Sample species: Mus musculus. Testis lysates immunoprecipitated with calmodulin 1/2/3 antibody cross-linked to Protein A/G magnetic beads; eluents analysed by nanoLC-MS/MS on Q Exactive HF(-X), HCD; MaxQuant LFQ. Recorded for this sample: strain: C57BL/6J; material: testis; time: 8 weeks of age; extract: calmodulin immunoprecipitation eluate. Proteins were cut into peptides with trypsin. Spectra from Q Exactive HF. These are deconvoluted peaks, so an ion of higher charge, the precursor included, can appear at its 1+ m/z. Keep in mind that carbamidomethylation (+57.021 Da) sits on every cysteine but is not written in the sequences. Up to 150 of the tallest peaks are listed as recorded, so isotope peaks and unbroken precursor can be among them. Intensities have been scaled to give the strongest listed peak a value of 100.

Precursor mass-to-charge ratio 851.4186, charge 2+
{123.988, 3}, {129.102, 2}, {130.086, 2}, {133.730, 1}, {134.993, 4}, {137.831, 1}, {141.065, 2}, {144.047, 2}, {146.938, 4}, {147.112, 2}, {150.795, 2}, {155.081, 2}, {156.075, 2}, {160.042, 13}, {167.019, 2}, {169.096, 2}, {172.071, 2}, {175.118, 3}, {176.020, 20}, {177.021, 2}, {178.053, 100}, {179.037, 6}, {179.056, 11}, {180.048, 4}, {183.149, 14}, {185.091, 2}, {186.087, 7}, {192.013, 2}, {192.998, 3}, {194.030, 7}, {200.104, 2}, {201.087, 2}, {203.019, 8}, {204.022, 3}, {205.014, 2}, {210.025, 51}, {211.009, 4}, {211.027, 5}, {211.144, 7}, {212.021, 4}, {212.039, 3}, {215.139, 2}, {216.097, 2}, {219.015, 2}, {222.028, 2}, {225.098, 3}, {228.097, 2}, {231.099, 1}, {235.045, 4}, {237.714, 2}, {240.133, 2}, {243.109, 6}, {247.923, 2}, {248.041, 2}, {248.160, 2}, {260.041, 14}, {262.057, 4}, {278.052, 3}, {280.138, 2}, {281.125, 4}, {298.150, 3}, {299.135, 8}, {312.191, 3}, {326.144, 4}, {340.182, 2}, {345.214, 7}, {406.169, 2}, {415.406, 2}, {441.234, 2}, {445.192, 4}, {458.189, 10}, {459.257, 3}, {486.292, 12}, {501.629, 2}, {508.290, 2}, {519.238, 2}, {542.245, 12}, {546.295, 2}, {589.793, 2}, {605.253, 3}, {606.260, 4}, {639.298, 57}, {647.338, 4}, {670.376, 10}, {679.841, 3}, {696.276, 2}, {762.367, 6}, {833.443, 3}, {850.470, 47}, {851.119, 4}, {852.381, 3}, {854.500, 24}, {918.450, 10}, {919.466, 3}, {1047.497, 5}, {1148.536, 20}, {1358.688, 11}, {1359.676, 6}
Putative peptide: ANGTPITQ[+0.9840]GVDTSNPTK
Reliability: near certain
Modified residues: deamidation on Q8
Calculated monoisotopic mass: 1700.8217 Da
Precursor mass error: +0.6 ppm
Cleavages seen: 13 of 16
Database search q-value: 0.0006
Measured neutral mass: 1700.823 Da
Fragment ions:
y(1)-H2O	129.102
y(1)-NH3	130.086
y(1)	147.112
b(2)	186.087
b(3)-H2O	225.098
b(3)	243.109
y(2)	248.160
b(4)-H2O	326.144
y(3)	345.214
y(4)	459.257
y(5)	546.295
y(6)	647.338
y(13)++	679.841
y(7)	762.367
y(9)	918.450
y(10)	1047.497
y(11)	1148.536
y(13)	1358.688